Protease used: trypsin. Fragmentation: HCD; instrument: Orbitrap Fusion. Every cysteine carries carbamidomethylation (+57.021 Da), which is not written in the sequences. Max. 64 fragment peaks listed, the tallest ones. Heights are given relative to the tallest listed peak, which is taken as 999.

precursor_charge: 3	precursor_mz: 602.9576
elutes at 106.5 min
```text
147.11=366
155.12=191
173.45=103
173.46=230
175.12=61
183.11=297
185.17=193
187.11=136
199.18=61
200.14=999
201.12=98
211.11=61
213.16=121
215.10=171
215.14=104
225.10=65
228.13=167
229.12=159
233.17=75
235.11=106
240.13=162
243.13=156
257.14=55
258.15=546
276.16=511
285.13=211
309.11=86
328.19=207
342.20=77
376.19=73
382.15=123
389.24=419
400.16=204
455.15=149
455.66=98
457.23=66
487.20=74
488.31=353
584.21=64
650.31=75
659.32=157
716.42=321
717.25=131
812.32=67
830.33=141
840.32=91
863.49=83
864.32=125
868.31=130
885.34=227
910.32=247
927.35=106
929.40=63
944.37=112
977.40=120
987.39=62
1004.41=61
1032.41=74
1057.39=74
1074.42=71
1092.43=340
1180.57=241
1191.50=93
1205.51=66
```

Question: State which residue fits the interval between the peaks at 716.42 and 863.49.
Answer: Gap 147.07: phenylalanine (F), residue mass 147.07.

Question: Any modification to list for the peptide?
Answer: No.

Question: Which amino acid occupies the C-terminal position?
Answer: Lysine [K].

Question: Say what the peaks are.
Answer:
* 200.14 = a2
* 258.15 = y2-18
* 276.16 = y2
* 389.24 = y3
* 147.11 = y1
* 488.31 = y4
* 716.42 = y6
* 1180.57 = y10
* 285.13 = internal-FH
* 328.19 = internal-LDV
* 400.16 = internal-DFH
* 185.17 = internal-VI-28
* 215.10 = internal-DV
* 228.13 = b2
* 229.12 = internal-LD
* 659.32 = y11(2+)
* 243.13 = internal-IE
* 455.15 = internal-HSDD
* 187.11 = internal-DV-28
* 213.16 = internal-VI
* 944.37 = b8
* 927.35 = b8-17
* 215.14 = internal-IE-28
* 201.12 = internal-LD-28
* 863.49 = y7
* 342.20 = internal-VIE
* 650.31 = y11-18(2+)
* 487.20 = internal-DFHS
* 376.19 = internal-LDF
* 1074.42 = b9-17
* 812.32 = b7-17
* 457.23 = internal-DVIE
* 225.10 = internal-HS
* 211.11 = b2-17
* 257.14 = internal-FH-28

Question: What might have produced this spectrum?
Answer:
- NLDFHSDDFLDVIEK	almost certain, 99%